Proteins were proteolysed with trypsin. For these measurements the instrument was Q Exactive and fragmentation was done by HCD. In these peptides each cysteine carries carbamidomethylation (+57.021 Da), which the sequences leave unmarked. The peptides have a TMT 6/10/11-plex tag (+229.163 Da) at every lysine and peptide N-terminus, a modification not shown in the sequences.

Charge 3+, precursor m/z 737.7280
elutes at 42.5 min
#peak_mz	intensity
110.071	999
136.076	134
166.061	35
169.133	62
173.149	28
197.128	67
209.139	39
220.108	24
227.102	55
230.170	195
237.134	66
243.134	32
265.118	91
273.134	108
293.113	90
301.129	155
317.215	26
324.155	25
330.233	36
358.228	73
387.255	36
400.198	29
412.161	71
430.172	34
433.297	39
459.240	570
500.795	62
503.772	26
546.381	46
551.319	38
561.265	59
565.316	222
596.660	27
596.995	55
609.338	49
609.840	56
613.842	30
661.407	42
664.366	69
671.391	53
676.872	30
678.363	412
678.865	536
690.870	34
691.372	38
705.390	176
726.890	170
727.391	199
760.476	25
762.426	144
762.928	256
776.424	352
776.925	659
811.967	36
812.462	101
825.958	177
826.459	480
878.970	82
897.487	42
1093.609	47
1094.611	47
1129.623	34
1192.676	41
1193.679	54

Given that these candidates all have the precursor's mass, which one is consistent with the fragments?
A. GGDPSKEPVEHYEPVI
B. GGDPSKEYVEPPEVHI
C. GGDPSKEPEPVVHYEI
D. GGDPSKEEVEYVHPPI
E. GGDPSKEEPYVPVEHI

C = GGDPSKEPEPVVHYEI. Ion matches (b and y): 5 for A, 5 for B, 10 for C, 4 for D and 5 for E.

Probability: 99%
Fragment annotation:
mz,ion
561.265,y4
459.240,b3
500.795,b6^2+
1129.623,b7
565.316,b7^2+
613.842,b8^2+
678.363,b9^2+
726.890,b10^2+
776.424,b11^2+
825.958,b12^2+
243.134,y2-H2O
169.133,internal PV-CO
197.128,internal PV
209.139,internal VH-CO
227.102,internal EP
237.134,internal VH
265.118,internal YE-CO
273.134,internal HY-CO
293.113,internal YE
301.129,internal HY
324.155,internal PEP
400.198,internal VHY
412.161,internal HYE-H2O
430.172,internal HYE
671.391,internal PSKE
897.487,internal PSKEPE
110.071,Imm-H
136.076,Imm-Y
230.170,intact tag
678.865,b9^2+ 13C
727.391,b10^2+ 13C
776.925,b11^2+ 13C